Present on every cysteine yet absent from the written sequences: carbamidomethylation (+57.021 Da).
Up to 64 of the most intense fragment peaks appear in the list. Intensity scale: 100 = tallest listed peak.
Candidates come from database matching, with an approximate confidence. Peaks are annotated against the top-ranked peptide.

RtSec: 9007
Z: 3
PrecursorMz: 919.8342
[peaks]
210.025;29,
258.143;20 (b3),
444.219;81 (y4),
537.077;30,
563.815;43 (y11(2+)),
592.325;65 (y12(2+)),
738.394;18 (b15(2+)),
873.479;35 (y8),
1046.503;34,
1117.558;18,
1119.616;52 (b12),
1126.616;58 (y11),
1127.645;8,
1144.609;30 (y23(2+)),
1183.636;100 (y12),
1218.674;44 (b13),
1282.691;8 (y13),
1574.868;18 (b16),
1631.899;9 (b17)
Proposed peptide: TGVVLGHEGIGVVQEVGPGVTSLKPGDR
Reliability: 0.90
Alternatives: nothing close
Modifications: none | Chemical formula: C120H201N35O39 | Monoisotopic mass: 2756.4821 Da | Precursor error: -0.5 ppm | Bonds covered: 9 of 27 | Observed mass: 2756.481 Da | Order not fixed by the main ion series: T1-V3, V4-L5, G6-V12, Q14-E15, P18-V20, T21-K24, P25-R28

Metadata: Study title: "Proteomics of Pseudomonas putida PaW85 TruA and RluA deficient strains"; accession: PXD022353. The sample is from Pseudomonas putida KT2440. Conditions of this sample: strain: PaW85 (KT2440 isogenic); material: whole cells; genotype: wild type; medium: M9 glucose + casamino acids; time: mid-log phase. The sample was digested using trypsin. Recorded on LTQ Orbitrap XL.